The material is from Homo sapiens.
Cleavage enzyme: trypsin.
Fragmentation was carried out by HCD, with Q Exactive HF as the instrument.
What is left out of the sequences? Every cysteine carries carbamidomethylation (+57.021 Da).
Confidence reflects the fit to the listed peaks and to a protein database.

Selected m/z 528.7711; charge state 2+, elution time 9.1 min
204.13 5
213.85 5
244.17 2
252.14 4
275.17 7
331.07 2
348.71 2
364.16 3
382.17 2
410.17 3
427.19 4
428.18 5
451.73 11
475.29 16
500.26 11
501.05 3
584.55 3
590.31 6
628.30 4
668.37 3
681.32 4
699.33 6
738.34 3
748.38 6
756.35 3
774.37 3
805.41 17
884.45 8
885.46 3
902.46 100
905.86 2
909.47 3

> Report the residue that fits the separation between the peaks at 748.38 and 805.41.
Here the gap is 57.03, a match for glycine (G) with its residue mass of 57.02.

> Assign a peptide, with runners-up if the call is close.
GPPGSADK(+72.02)AGK (prob. 90%)

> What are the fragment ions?
204.13 = y2; 275.17 = y3; 475.29 = y4; 590.31 = y5; 748.38 = y7; 805.41 = y8; 902.46 = y9; 451.73 = y9++; 500.26 = y10++; 252.14 = b3; 884.45 = y9-H2O; 428.18 = internal PGSAD; 628.30 = internal PGSADK(+72.02)

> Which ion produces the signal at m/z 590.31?
Peak at m/z 590.31, assigned y5: the last 5 residues (DKAGK), charge 1+.

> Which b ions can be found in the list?
b3.